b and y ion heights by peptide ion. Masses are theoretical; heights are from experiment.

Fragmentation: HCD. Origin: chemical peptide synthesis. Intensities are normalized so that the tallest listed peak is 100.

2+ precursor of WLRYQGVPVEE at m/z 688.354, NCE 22
148.060 5.0 [y1],
277.103 18.0 [y2],
452.245 2.0 [b7²⁺],
456.272 1.0 [b3],
473.224 80.0 [y4],
500.772 8.0 [b8²⁺],
550.306 14.0 [b9²⁺],
614.827 34.0 [b10²⁺],
629.314 1.0 [y6],
747.394 4.0 [b5],
903.484 100.0 [b7],
1076.537 2.0 [y9],
1099.605 35.0 [b9],
1228.647 4.0 [b10]

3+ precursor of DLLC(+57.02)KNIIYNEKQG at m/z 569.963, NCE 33
204.098 37.0 [y2],
229.118 87.0 [b2],
288.143 2.0 [y5²⁺],
332.193 62.0 [y3],
342.202 25.0 [b3],
369.674 14.0 [y6²⁺],
372.689 15.0 [b6²⁺],
429.231 15.0 [b7²⁺],
461.235 28.0 [y4],
502.233 19.0 [b4],
567.305 1.0 [b9²⁺],
575.278 49.0 [y5],
603.828 6.0 [y10²⁺],
630.328 28.0 [b5],
683.843 11.0 [y11²⁺],
738.342 100.0 [y6],
740.385 17.0 [y12²⁺],
744.371 93.0 [b6],
851.426 15.0 [y7],
857.455 77.0 [b7],
964.510 2.0 [y8],
970.539 8.0 [b8],
1078.553 3.0 [y9]

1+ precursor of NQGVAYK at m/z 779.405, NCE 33
147.113 24.0 [y1],
243.109 100.0 [b2],
300.130 97.0 [b3],
310.176 38.0 [y2],
381.213 73.0 [y3],
399.199 52.0 [b4],
470.236 28.0 [b5],
480.282 17.0 [y4],
537.303 50.0 [y5],
633.299 7.0 [b6],
665.362 14.0 [y6]

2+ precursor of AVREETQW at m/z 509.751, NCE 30
171.113 6.0 [b2],
205.097 67.0 [y1],
293.153 2.0 [b5²⁺],
327.214 7.0 [b3],
333.156 4.0 [y2],
343.677 6.0 [b6²⁺],
407.706 4.0 [b7²⁺],
585.299 32.0 [b5],
686.347 42.0 [b6],
814.405 100.0 [b7],
848.390 5.0 [y6]

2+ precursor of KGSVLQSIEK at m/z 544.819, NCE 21
147.113 23.0 [y1],
186.124 4.0 [b2],
273.156 3.0 [b3],
276.155 19.0 [y2],
372.224 4.0 [b4],
476.271 11.0 [y4],
485.308 6.0 [b5],
604.330 10.0 [y5],
613.367 4.0 [b6],
700.399 4.0 [b7],
717.414 19.0 [y6],
813.483 24.0 [b8],
816.483 3.0 [y7],
903.515 16.0 [y8],
942.525 38.0 [b9],
960.536 100.0 [y9]

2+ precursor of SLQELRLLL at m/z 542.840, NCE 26
132.102 16.0 [y1],
201.123 38.0 [b2],
245.186 12.0 [y2],
329.182 12.0 [b3],
358.270 2.0 [y3],
364.208 21.0 [b6²⁺],
420.751 19.0 [b7²⁺],
442.782 32.0 [y7²⁺],
458.225 8.0 [b4],
477.293 8.0 [b8²⁺],
499.324 3.0 [y8²⁺],
514.371 17.0 [y4],
571.309 2.0 [b5],
627.455 30.0 [y5],
727.410 18.0 [b6],
756.498 69.0 [y6],
840.494 57.0 [b7],
884.556 100.0 [y7],
953.578 23.0 [b8]

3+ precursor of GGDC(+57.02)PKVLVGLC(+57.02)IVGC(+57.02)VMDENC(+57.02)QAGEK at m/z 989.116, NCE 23
147.113 17.0 [y1],
333.177 33.0 [y3],
404.214 21.0 [y4],
532.273 6.0 [y5],
548.795 17.0 [b11²⁺],
628.810 59.0 [b12²⁺],
685.352 28.0 [b13²⁺],
692.303 17.0 [y6],
720.781 7.0 [y12²⁺],
734.886 22.0 [b14²⁺],
749.292 12.0 [y13²⁺],
763.397 19.0 [b15²⁺],
798.826 12.0 [y14²⁺],
806.346 27.0 [y7],
827.408 17.0 [b8],
843.412 14.0 [b16²⁺],
892.946 10.0 [b17²⁺],
926.476 35.0 [b9],
935.389 30.0 [y8],
958.467 11.0 [b18²⁺],
983.498 100.0 [b10],
1050.416 54.0 [y9],
1096.582 31.0 [b11],
1181.456 86.0 [y10],
1256.613 22.0 [b12],
1280.525 22.0 [y11],
1281.568 21.0 [b23²⁺],
1288.621 6.0 [y23²⁺],
1369.697 20.0 [b13],
1440.555 11.0 [y12],
1468.765 19.0 [b14],
1497.577 43.0 [y13],
1596.645 17.0 [y14]